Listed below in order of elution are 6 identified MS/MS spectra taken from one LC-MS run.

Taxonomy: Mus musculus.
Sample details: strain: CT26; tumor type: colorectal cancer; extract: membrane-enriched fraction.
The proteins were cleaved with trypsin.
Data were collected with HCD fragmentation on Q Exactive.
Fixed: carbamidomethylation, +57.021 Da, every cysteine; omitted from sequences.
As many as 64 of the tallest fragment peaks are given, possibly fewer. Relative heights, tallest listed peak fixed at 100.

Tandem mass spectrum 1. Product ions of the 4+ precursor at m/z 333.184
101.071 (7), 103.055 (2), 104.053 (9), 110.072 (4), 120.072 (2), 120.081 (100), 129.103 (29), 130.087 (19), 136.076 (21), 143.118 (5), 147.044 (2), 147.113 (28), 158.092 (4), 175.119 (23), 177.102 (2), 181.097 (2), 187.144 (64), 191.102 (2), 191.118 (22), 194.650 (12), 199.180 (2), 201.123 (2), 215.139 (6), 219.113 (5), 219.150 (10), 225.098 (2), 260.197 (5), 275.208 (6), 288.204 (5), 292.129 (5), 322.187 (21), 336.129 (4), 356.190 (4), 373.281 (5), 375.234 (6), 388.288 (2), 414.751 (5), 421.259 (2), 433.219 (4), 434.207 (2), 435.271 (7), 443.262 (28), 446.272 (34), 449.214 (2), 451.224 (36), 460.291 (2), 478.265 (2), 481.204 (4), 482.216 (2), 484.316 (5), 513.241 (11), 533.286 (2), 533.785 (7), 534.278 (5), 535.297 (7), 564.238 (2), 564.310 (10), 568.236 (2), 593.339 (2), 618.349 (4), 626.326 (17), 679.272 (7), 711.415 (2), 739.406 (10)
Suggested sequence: FVQSHLDDLKK
ID confidence: highly likely
Other candidates: n/a
Bonds covered: 5 of 10 | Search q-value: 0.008 | Protein: RRP12-like protein (Rrp12, Q6P5B0) | Observed mass: 1328.707 Da
What each peak is:
mz,ion
147.113,y1
275.208,y2
388.288,y3
194.650,y3(2+)
618.349,y5
478.265,y8(2+)
129.103,y1-18
130.087,y1-17
533.286,y9-18(2+)
533.785,y9-17(2+)
219.150,a2
481.204,internal HLDD
101.071,imm Q
110.072,imm H
120.081,imm F

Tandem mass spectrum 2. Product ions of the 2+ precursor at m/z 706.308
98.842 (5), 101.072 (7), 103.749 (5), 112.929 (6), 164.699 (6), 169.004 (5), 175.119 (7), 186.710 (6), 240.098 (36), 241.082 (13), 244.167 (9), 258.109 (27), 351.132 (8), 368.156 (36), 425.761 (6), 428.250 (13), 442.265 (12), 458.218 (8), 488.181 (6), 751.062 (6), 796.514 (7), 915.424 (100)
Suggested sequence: [Gln->pyro-Glu]-QQQEPTCEPSPK
ID confidence: highly likely
Other candidates: n/a
Bonds covered: 5 of 11 | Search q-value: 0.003 | Protein: High mobility group protein HMGI-C (Hmga2, P52927) | Observed mass: 1410.601 Da
What each peak is:
mz,ion
244.167,y2
428.250,y4
915.424,y8
458.218,y8(2+)
240.098,b2
368.156,b3
351.132,b3-17
258.109,internal QE
488.181,internal EPTC
101.072,imm Q

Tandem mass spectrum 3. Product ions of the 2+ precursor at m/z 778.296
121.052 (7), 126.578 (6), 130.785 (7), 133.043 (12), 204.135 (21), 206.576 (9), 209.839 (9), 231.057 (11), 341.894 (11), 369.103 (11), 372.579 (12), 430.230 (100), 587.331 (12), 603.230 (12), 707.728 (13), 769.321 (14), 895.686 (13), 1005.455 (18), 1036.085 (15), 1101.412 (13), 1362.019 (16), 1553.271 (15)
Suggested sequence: DDCCFDANQPEGK
ID confidence: highly likely
Other candidates: n/a
Bonds covered: 4 of 12 | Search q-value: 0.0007 | Protein: Disintegrin and metalloproteinase domain-containing protein 10 (Adam10, O35598) | Observed mass: 1554.577 Da
What each peak is:
mz,ion
204.135,y2
430.230,y4
1005.455,y9
231.057,b2
133.043,imm C(cam)

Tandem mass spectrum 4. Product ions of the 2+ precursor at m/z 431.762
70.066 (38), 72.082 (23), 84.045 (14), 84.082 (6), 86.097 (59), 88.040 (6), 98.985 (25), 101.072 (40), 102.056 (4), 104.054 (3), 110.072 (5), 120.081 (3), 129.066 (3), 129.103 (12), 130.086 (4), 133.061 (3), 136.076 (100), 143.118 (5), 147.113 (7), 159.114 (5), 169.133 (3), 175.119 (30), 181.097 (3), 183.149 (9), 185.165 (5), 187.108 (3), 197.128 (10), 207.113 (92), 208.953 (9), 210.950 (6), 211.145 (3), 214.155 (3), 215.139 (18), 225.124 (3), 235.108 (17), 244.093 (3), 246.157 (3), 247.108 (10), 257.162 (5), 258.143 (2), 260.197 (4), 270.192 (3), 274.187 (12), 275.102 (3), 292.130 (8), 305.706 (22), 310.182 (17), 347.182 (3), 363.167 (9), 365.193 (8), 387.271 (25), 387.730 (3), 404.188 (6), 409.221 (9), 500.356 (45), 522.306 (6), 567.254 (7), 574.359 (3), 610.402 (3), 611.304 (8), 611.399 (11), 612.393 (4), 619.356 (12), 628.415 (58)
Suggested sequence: AYQILVR
ID confidence: almost certain
Other candidates: n/a
Bonds covered: 5 of 6 | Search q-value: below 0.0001 | Protein: Hexokinase-2 (Hk2, O08528) | Observed mass: 861.509 Da
What each peak is:
mz,ion
175.119,y1
274.187,y2
387.271,y3
500.356,y4
628.415,y5
235.108,b2
363.167,b3
257.162,y2-17
387.730,y6-17(2+)
207.113,a2
292.130,internal YQ
72.082,imm V
84.045,imm Q-17
86.097,imm L/I
101.072,imm Q
136.076,imm Y

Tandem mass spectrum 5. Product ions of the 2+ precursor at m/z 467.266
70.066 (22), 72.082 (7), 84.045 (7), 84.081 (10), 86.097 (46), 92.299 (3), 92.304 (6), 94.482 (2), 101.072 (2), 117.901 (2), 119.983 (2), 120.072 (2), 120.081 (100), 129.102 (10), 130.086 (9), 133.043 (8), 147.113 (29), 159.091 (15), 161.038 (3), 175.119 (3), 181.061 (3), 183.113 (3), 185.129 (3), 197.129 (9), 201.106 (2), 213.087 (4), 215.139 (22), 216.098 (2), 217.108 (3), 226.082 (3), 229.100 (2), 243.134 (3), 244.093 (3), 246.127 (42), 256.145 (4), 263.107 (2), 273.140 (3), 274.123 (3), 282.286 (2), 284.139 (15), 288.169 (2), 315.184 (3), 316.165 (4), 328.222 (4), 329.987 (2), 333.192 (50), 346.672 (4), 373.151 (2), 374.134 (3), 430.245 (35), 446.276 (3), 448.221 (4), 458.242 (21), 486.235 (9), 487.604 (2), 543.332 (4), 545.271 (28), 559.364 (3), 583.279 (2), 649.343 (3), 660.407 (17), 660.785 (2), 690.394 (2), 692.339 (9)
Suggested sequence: CITLLWK
ID confidence: almost certain
Other candidates: n/a
Bonds covered: 5 of 6 | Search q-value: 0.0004 | Protein: Very low-density lipoprotein receptor (Vldlr, P98156) | Observed mass: 932.517 Da
What each peak is:
mz,ion
147.113,y1
333.192,y2
446.276,y3
559.364,y4
660.407,y5
274.123,b2
129.102,y1-18
130.086,y1-17
315.184,y2-18
316.165,y2-17
133.043,a1
246.127,a2
328.222,internal ITL
84.081,imm K-17
86.097,imm L/I
159.091,imm W

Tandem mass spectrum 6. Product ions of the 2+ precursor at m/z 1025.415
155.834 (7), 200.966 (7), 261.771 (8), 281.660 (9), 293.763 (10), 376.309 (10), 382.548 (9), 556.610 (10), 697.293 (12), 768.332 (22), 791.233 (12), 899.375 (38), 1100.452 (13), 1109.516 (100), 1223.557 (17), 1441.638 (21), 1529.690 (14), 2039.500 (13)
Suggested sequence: ETMCSSMNPIMAQCFDK
ID confidence: highly likely
Other candidates: n/a
Bonds covered: 6 of 16 | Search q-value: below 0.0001 | Protein: Unconventional myosin-Ic (Myo1c, Q9WTI7) | Observed mass: 2048.815 Da
What each peak is:
mz,ion
697.293,y5
768.332,y6
899.375,y7
1109.516,y9
1223.557,y10
1441.638,y12